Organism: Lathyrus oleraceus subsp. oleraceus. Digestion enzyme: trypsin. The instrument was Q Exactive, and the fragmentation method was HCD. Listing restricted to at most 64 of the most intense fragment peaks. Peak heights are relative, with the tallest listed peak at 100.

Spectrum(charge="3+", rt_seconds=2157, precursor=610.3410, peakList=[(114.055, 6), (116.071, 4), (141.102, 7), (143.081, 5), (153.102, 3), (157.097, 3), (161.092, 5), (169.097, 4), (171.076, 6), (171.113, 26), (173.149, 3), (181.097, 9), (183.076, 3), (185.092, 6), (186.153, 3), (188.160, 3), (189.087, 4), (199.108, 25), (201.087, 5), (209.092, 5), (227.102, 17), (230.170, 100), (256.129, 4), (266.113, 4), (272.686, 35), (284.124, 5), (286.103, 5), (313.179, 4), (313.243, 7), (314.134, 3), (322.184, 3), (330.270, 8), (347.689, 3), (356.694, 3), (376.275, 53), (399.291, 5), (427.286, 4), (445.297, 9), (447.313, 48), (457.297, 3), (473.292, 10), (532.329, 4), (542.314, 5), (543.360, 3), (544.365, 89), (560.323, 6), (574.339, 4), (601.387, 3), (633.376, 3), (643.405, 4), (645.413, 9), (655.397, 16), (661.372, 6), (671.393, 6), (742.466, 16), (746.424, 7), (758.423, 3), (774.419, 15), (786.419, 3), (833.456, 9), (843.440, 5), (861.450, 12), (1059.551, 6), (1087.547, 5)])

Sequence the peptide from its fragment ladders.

The neutral mass calculated from the precursor m/z 610.3410 and charge 3+ is 1828.001 Da.

Take water plus a proton (19.018) as the start and read the y series from the C-terminus:
y1 376.275: +357.257 = K(+229.16)
y2 447.313: +71.038 = A
y3 544.365: +97.052 = P
y4 645.413: +101.048 = T
y5 742.466: +97.053 = P
Step from the final y ion to the whole peptide (MH+): 1086.54 = residues not identified by this step

Start at 1.007 (a proton) and follow the b series from the N-terminus:
b1 114.055: +113.048 = A with the terminal +42.01
b2 201.087: +87.032 = S
b? 774.419: +573.332 = residues not identified by this step
b? 861.450: +87.031 = S
b? 1087.547: +226.097 = a mass that would fit E + P

These steps get as far as (+42.01)-AS[573.332]S[226.097]PTPAK(+229.16), leaving the gaps open.

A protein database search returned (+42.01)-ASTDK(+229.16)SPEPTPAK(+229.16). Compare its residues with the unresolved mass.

TDK(+229.16) weighs 573.333, for the gap of 573.332.
PE weighs 226.095, for the gap of 226.097.
Peptide mass: 1827.998 Da (calculated).

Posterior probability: 0.99
Peak assignments:
ion	m/z
b1	114.055
internal PA-CO	141.102
internal SP-CO	157.097
internal ST-CO	161.092
internal PA	169.097
internal ST-H2O	171.076
internal PT-CO	171.113
internal PT-H2O	181.097
b2-H2O	183.076
internal SP	185.092
internal ST	189.087
internal PT	199.108
b2	201.087
internal PE-H2O	209.092
internal PE	227.102
whole tag	230.170
y3++	272.686
b3-H2O	284.124
internal SPE	314.134
y1	376.275
internal K(+229.16)S-H2O	427.286
internal K(+229.16)S	445.297
y2	447.313
internal DK(+229.16)	473.292
internal DK(+229.16)S-H2O	542.314
y3	544.365
internal DK(+229.16)S	560.323
internal TDK(+229.16)	574.339
y4	645.413
internal STDK(+229.16)	661.372
internal K(+229.16)SPE	671.393
y5	742.466
a5	746.424
b5	774.419
a6	833.456
b6-H2O	843.440
b6	861.450
a8	1059.551
b8	1087.547